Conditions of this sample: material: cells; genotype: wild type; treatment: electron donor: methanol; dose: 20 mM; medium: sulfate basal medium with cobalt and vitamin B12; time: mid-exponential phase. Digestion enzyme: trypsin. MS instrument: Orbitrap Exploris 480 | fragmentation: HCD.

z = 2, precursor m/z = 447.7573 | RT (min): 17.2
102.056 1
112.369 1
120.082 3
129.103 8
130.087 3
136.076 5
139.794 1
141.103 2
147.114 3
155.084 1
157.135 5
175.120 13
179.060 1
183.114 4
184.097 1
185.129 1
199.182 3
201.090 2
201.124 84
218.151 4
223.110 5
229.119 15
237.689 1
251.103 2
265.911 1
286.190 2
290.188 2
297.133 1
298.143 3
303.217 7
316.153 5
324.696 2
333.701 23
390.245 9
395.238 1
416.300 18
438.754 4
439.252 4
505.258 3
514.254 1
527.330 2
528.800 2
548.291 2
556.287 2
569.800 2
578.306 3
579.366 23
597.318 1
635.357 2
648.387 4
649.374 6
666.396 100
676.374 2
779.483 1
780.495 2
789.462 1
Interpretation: DLSYLKR
Chance of being right: 0.99
Modified residues: none; Monoisotopic mass: 893.4971 Da; Precursor error: +3.3 ppm; Bond coverage: 6 of 6; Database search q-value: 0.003; Neutral mass: 893.500 Da; Residues the ladder does not order: none
Peaks accounted for: y5 = 666.396; a2 = 201.124; y4 = 579.366; y5^2 = 333.701; y3 = 416.300; b2 = 229.119; y1 = 175.120; y6^2 = 390.245; y2 = 303.217; y5-NH3 = 649.374; imm. Y = 136.076; SY-CO internal = 223.110; b3 = 316.153; y5-H2O = 648.387; prec-H2O^2 iso1 = 439.252; prec-H2O^2 = 438.754; b3-H2O = 298.143; y4^2 = 290.188; SY internal = 251.103; y5-H2O^2 = 324.696; y2-NH3 = 286.190; y6 = 779.483